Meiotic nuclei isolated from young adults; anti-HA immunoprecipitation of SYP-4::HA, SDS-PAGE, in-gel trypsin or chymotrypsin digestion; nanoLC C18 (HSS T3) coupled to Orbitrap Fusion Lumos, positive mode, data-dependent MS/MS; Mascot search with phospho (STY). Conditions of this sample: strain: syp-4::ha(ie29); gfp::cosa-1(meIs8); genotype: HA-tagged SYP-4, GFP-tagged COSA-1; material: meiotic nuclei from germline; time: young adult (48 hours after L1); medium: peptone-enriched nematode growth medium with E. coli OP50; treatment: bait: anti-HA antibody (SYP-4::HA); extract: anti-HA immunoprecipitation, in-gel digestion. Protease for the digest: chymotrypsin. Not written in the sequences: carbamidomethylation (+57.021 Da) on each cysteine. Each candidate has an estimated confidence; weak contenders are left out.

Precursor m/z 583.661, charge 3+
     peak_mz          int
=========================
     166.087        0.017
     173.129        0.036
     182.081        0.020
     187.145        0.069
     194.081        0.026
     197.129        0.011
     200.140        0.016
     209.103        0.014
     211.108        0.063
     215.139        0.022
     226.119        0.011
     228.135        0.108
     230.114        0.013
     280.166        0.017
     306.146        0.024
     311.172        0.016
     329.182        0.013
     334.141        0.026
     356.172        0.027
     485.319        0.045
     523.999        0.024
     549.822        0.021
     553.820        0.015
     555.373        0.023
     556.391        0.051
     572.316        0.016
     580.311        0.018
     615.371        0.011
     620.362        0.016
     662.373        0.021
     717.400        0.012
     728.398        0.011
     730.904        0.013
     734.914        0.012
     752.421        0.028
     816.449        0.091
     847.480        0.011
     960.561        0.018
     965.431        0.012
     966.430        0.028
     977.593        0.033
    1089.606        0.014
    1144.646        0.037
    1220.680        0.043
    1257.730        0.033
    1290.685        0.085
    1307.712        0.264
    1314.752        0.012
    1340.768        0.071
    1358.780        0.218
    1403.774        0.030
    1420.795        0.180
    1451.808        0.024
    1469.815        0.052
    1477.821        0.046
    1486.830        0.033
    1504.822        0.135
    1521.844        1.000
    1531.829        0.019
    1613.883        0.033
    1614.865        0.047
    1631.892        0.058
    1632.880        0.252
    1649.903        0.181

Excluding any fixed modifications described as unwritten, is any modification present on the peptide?
No modification to report.

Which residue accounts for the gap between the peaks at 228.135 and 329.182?
Subtraction gives 101.047, which matches the residue mass of threonine (T) (101.048).

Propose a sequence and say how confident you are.
VQTISNEIKRRIEY, high, 99%

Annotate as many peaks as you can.
y1 = 182.081 | y4 = 580.311 | y7 = 977.593 | y8(2+) = 553.820 | y9 = 1220.680 | y10 = 1307.712 | y11 = 1420.795 | y12 = 1521.844 | y13 = 1649.903 | b2 = 228.135 | b3 = 329.182 | y6-17 = 847.480 | y7-17 = 960.561 | y8-17 = 1089.606 | y10-17 = 1290.685 | y11-17 = 1403.774 | y12-17 = 1504.822 | y12-18(2+) = 752.421 | y13-18 = 1631.892 | y13-17 = 1632.880 | y13-18(2+) = 816.449 | b2-17 = 211.108 | b3-18 = 311.172 | a2 = 200.140 | internal-TI-28 = 187.145 | internal-TI-18 = 197.129 | internal-TI = 215.139 | internal-QT = 230.114

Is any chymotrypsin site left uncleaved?
The peptide contains none.

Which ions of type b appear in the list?
b2 and b3.

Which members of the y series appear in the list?
y1, y4, y7, y8, y9, y10, y11, y12 and y13.